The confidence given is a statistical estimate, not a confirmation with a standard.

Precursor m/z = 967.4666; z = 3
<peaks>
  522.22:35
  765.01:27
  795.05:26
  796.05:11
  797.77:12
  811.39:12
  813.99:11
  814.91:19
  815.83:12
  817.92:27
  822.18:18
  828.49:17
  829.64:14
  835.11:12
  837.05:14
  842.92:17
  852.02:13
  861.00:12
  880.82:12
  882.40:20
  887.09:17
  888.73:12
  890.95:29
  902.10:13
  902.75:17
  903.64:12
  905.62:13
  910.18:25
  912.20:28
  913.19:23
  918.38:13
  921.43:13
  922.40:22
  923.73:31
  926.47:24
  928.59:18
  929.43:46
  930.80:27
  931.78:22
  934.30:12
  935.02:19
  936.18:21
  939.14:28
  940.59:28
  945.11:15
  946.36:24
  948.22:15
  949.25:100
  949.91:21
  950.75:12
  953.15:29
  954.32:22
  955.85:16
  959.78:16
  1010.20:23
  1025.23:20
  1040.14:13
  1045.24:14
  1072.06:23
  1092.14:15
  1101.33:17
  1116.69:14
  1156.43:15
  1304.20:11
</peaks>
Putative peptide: VNNIGEIAAAGADM[+15.9949]FVAGSAIFDQPDYK
ID confidence: 90%
Chemical formula: C128H194N32O43S | Calculated mass: 2899.3698 Da | Precursor error: +2.8 ppm | Bond coverage: 9 of 27 | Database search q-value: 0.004 | Source protein: Ribulose-phosphate 3-epimerase (rpe, P0AG09) | Position in protein: 182-209 | Organism: Escherichia coli
Ions assigned:
929.43: b20-H2O++
522.22: y4
953.15: b10
912.20: y7
765.01: y6
795.05: b16++
910.18: y16++
1010.20: b11 or y19++
954.32: b10 isotope
936.18: b10-NH3
1025.23: y8
902.75: b19++
1045.24: y20++

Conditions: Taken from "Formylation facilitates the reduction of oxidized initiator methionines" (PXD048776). Source organism: Escherichia coli. Recorded for this sample: method: C18 nanoLC, Orbitrap Fusion Lumos, positive mode, DDA CID. Digestion protease: trypsin. The fragments were produced by CID. Expect fragment mass errors of up to 0.5 m/z.